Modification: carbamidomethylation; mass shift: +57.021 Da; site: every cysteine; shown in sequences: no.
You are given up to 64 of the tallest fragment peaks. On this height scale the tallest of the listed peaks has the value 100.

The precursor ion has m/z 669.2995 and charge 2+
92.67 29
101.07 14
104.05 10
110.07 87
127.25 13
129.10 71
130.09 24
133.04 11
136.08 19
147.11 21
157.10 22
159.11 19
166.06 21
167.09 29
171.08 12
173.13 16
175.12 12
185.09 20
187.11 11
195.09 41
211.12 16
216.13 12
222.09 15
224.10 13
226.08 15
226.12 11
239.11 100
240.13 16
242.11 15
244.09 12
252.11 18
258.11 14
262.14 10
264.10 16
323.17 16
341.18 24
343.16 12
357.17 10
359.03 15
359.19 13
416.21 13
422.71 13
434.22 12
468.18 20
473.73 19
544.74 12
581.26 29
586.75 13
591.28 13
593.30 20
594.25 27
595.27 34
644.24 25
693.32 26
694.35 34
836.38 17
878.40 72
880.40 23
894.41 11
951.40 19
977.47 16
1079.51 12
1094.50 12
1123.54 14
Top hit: THNDIIHNENM (secure, 98%)
Mods: none
Precursor mass error: +1.1 ppm
Matched intensity: 26%
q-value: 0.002
Protein match: Ezrin (EZR, P15311)
Protein positions: 548-558
Measured neutral mass: 1336.584 Da
Termini: one end was not made by the enzyme
Marked peaks: 104.05 (imm M); 110.07 (imm H); 211.12 (a2); 239.11 (b2); 264.10 (y2); 343.16 (int. NDI); 416.21 (b7^2+); 468.18 (b4); 581.26 (b5); 644.24 (y5); 694.35 (b6)

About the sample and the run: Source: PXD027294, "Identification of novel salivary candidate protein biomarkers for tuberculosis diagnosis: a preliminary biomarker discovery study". Taxonomy: Homo sapiens. Experimental condition: material: saliva. Protease for the digest: trypsin. Instrument: Q Exactive (fragmentation by HCD).